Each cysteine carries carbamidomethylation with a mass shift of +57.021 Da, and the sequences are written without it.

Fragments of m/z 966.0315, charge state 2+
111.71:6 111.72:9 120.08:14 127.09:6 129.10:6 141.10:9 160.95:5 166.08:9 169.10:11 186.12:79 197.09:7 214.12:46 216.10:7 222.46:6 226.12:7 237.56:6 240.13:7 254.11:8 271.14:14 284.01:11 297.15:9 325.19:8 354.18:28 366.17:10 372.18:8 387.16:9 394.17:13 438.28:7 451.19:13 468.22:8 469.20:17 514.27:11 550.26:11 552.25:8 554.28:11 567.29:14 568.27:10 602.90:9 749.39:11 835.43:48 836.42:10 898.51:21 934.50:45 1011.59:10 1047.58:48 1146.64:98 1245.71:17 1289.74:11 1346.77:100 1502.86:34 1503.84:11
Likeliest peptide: NVGSAGVTVVIVRDDLLGF (confidence 99%)
Calculated mass: 1930.0524 Da; Precursor mass error: -2.0 ppm; Bonds covered: 10 of 18; Protein's organism: Homo sapiens; Order taken from the database: N1-V2, S4-A5, G6-V7, R13-G18
Fragment matches: [(166.08, "y1"), (835.43, "y7"), (934.50, "y8"), (1047.58, "y9"), (1146.64, "y10"), (1245.71, "y11"), (1346.77, "y12"), (1502.86, "y14"), (214.12, "b2"), (271.14, "b3"), (197.09, "b2-17"), (254.11, "b3-17"), (468.22, "b6-18"), (469.20, "b6-17"), (567.29, "b7-18"), (568.27, "b7-17"), (186.12, "a2"), (216.10, "int GSA"), (120.08, "immonium F")]

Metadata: The sample under study is from Homo sapiens. Fragmentation mode: HCD.